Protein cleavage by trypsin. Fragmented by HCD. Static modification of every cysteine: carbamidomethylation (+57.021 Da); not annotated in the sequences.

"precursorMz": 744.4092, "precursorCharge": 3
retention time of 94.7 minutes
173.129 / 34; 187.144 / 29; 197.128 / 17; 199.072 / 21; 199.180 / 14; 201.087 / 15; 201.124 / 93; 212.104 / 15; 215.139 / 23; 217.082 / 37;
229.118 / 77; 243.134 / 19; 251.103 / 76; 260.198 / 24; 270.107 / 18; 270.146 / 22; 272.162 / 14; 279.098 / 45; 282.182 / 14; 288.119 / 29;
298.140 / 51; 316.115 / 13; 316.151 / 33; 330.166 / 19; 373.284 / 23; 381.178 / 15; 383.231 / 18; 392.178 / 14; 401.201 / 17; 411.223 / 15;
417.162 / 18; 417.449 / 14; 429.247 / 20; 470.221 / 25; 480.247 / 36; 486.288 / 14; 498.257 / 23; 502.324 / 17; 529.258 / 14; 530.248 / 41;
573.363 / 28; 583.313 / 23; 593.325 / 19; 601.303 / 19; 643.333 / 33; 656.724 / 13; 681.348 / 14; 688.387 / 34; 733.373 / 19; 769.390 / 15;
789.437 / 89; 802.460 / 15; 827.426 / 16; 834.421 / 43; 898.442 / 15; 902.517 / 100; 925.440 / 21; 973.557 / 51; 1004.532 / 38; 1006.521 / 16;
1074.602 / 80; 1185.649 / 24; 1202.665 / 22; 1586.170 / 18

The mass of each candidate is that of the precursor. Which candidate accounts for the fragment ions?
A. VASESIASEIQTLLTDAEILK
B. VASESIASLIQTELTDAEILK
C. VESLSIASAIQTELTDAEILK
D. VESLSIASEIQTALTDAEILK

D, peptide VESLSIASEIQTALTDAEILK.

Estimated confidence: 99%
Assigned peaks: 187.144 (y3²⁺) | 197.128 (internal LT-H2O) | 199.072 (internal ES-H2O) | 201.087 (internal AE) | 201.124 (a2) | 215.139 (internal LT) | 217.082 (internal ES) | 229.118 (b2) | 243.134 (internal EI) | 260.198 (y2) | 270.107 (internal ASE-H2O) | 272.162 (internal SIA) | 288.119 (internal ASE) | 298.140 (b3-H2O) | 316.115 (internal DAE) | 316.151 (b3) | 330.166 (internal ESL) | 373.284 (y3) | 401.201 (internal IASE) | 411.223 (b4-H2O) | 417.162 (internal TDAE) | 498.257 (b5-H2O) | 502.324 (y4) | 573.363 (y5) | 593.325 (y11-NH3²⁺) | 688.387 (y6) | 789.437 (y7) | 898.442 (b9-H2O) | 902.517 (y8) | 973.557 (y9) | 1074.602 (y10) | 1185.649 (y11-NH3) | 1202.665 (y11)